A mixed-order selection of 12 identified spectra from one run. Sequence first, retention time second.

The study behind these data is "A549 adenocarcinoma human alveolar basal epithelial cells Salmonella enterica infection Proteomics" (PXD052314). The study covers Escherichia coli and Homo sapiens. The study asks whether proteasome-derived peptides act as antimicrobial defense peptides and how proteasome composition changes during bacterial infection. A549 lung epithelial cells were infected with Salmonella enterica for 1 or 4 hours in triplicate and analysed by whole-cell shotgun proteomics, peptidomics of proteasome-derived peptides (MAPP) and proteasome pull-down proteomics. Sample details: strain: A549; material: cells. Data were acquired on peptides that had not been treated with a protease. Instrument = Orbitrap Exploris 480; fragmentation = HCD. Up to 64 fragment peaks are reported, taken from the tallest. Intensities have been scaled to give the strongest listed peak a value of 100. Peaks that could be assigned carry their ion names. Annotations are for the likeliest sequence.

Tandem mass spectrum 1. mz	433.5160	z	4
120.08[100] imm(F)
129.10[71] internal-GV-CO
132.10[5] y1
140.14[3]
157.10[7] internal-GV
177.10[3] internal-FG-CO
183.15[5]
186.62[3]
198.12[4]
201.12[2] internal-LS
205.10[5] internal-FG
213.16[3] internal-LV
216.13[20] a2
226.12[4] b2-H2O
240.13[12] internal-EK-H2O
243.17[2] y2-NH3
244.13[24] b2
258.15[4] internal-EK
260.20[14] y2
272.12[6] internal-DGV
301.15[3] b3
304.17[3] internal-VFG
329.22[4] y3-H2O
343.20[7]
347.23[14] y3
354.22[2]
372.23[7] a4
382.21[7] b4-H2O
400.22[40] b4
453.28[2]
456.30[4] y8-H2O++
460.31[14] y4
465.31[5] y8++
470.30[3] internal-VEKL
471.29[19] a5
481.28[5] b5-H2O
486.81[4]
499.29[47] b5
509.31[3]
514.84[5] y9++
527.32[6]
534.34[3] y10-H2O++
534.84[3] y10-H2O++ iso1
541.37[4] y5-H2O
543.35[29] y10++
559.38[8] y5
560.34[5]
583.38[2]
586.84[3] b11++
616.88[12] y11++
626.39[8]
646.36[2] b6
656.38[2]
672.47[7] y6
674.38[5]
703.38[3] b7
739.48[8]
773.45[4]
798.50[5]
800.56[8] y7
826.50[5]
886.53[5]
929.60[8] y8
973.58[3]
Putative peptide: KDGVVFGVEKLVLSKL [secure]
Retention time: 82.8 min

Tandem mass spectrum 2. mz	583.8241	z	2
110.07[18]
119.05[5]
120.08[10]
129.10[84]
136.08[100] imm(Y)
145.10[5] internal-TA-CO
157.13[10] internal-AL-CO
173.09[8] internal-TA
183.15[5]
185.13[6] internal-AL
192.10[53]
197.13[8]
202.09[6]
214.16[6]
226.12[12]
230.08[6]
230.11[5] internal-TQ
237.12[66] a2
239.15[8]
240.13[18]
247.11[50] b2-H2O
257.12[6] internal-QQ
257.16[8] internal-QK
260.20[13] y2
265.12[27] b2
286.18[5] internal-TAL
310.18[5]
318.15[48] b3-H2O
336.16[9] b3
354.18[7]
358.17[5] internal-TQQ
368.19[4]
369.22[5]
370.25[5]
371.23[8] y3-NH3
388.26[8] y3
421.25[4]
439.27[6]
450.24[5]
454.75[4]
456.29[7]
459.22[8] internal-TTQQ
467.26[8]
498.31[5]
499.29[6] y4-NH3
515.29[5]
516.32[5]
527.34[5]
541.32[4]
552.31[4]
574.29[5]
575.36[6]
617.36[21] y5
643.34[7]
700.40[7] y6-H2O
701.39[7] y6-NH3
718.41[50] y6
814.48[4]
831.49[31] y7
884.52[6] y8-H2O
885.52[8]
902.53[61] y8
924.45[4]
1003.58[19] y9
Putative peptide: YTALTTQQKL [secure]
Retention time: 38.2 min

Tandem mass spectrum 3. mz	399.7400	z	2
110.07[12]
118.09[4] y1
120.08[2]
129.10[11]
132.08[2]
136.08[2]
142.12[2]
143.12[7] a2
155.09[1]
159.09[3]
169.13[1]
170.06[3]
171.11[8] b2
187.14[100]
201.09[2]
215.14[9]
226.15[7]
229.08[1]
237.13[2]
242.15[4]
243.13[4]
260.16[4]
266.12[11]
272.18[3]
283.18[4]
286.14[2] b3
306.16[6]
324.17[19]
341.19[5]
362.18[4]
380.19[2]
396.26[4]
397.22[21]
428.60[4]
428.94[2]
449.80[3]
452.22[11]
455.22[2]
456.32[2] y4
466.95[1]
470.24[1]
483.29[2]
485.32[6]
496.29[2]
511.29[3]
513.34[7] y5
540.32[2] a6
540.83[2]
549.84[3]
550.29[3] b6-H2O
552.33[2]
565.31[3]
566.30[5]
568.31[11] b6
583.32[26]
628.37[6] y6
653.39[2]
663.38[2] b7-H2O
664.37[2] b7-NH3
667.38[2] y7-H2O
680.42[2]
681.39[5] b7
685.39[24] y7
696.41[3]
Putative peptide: LGDGPKLV [secure]
Retention time: 38.4 min

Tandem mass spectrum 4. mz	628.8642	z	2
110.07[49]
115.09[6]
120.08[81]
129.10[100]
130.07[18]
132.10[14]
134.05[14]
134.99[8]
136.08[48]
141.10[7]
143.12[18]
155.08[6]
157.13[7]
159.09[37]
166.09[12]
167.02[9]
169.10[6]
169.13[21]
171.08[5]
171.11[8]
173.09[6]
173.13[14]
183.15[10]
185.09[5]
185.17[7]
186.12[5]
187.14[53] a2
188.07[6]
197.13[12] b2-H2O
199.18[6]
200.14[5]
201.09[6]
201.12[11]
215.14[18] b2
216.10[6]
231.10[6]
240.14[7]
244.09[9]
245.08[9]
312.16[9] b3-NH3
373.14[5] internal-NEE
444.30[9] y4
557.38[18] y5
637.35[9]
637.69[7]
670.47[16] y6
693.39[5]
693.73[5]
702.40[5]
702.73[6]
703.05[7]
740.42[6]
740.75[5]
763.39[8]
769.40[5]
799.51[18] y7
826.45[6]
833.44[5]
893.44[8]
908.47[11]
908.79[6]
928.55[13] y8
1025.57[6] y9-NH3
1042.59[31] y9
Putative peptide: TLNEEILARVV [secure]
Retention time: 68.6 min

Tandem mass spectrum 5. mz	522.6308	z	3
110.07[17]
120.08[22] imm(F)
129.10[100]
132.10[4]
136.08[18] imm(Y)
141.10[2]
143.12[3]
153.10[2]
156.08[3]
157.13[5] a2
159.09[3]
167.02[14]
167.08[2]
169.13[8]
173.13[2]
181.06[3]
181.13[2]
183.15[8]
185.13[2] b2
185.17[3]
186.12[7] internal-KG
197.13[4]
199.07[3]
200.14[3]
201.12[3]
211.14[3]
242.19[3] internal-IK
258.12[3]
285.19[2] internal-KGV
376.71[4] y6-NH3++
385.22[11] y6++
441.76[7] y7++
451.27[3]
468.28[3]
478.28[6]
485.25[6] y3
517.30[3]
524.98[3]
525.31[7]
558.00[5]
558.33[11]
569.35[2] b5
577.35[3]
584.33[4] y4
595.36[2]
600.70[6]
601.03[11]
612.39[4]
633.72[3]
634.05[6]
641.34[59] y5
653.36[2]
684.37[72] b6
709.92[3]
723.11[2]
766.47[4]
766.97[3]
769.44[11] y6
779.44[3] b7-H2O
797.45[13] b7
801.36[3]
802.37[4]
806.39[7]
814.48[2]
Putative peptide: AIREVDIKGVFRY [secure]
Retention time: 54.1 min

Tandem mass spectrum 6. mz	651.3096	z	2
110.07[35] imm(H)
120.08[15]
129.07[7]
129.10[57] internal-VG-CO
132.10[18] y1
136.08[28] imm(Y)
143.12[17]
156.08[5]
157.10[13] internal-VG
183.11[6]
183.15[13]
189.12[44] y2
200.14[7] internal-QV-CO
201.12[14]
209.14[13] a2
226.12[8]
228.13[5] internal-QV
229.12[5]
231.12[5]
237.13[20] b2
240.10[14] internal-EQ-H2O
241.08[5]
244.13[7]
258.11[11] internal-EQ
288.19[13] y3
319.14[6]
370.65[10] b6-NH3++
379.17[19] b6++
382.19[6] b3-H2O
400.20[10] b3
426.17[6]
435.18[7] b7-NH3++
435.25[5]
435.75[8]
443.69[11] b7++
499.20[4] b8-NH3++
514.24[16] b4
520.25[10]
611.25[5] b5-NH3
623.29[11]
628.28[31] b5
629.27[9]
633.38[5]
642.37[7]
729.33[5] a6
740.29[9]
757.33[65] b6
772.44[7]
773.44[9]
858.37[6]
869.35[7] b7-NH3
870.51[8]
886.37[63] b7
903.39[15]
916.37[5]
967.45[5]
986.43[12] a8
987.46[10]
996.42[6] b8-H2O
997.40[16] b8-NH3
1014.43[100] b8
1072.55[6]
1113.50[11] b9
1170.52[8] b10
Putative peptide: HVYNNEEQVGL [secure]
Retention time: 37.1 min

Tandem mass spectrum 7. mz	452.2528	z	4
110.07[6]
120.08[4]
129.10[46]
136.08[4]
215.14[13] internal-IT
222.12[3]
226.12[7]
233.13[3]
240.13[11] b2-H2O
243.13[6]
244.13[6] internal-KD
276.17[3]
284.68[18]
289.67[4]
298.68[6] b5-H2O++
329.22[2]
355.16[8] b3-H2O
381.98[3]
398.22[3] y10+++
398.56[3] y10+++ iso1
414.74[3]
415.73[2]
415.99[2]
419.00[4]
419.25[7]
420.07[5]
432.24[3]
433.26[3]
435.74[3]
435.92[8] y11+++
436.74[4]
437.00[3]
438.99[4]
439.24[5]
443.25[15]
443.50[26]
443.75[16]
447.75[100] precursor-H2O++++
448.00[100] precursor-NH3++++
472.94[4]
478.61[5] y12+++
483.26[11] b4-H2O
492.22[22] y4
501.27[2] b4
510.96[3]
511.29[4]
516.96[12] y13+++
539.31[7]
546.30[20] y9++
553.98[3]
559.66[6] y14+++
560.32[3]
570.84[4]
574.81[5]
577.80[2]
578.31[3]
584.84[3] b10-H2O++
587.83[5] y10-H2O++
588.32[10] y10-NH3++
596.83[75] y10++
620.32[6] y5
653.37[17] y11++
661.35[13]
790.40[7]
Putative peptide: EKDKITTRTLKARMD [secure]
Retention time: 21.8 min

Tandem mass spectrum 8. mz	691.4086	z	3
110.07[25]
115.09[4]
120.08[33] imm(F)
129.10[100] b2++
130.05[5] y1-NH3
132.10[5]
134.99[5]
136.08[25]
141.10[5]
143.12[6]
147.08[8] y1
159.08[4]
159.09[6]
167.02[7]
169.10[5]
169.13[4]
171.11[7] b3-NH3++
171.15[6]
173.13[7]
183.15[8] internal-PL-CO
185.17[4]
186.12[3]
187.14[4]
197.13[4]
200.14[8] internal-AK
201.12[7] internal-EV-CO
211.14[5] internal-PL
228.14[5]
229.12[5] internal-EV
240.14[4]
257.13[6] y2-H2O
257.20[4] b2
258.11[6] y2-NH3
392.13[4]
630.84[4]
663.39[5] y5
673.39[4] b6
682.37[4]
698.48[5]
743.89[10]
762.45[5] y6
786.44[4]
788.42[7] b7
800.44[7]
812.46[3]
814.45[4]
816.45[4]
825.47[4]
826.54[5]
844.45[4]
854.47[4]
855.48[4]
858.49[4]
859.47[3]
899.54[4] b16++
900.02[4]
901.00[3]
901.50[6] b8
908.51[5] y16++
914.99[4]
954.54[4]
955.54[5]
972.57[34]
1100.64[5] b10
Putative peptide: KKTSEVDLAKPLVKFIQQ [secure]
Retention time: 56.5 min

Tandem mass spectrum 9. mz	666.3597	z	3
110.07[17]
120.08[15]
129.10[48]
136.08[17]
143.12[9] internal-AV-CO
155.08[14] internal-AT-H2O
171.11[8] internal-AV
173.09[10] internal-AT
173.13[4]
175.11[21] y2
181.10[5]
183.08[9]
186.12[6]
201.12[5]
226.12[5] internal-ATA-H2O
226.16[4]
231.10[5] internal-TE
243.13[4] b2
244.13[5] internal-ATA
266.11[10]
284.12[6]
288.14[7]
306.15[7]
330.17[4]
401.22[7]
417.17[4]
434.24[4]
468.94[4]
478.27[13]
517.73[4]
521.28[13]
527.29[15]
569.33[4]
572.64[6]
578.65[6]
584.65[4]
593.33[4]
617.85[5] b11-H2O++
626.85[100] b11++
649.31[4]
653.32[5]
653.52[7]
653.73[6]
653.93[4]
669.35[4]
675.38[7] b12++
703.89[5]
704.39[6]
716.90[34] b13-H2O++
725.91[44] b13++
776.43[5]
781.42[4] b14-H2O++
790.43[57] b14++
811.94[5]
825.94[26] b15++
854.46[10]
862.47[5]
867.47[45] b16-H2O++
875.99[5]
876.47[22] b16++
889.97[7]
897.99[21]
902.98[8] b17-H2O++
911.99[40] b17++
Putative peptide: ELRRLAPITSDPTEATAVG [secure]
Retention time: 48.3 min

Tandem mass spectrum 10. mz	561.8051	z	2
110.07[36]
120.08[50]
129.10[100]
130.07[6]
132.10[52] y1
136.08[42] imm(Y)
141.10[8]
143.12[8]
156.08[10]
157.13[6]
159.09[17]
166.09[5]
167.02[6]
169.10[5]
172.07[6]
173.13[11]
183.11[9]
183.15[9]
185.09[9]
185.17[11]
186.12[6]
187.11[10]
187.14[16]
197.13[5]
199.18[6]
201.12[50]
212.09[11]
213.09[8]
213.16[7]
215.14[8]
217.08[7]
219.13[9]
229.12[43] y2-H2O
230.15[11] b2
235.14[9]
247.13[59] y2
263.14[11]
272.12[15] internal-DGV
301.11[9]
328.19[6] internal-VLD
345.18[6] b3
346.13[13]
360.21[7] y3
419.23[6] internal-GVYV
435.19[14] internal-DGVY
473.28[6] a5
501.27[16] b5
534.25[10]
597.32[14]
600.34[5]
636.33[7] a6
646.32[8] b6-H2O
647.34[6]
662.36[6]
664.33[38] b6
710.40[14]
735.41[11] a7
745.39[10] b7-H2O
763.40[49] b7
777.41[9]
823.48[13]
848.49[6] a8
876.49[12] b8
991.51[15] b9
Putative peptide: TKDGVYVLDL [secure]
Retention time: 64.8 min

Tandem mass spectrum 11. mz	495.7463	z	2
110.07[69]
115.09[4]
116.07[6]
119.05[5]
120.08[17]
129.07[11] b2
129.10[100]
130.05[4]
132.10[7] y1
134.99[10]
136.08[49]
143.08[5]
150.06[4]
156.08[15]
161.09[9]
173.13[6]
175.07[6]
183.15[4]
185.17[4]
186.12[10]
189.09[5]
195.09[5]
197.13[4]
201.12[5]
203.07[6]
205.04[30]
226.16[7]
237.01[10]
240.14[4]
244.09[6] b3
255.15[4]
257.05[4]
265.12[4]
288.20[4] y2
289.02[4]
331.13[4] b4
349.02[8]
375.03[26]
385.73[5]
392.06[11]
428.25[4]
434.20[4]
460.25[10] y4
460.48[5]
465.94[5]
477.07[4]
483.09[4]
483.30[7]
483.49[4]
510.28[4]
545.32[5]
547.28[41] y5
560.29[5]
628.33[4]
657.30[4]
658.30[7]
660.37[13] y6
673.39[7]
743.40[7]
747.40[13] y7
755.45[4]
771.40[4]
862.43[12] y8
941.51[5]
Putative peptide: GADSLSGDRL [secure]
Retention time: 33.6 min

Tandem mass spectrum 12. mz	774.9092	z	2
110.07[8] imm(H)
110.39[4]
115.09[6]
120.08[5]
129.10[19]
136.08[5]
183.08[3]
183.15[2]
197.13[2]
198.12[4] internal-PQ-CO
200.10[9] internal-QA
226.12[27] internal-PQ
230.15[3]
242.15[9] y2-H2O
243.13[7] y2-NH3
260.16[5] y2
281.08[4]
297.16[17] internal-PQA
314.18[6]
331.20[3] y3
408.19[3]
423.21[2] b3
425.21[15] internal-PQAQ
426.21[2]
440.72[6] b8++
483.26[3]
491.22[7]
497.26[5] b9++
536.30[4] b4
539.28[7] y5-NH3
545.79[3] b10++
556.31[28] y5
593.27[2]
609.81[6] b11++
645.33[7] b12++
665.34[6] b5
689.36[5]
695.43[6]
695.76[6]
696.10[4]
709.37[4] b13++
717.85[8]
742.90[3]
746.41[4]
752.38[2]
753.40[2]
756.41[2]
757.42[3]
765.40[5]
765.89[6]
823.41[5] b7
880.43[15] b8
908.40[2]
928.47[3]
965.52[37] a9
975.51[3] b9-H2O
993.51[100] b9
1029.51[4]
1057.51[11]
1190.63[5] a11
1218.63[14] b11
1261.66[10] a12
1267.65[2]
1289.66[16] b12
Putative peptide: RHEIEGTGLPQAQL [secure]
Retention time: 43.4 min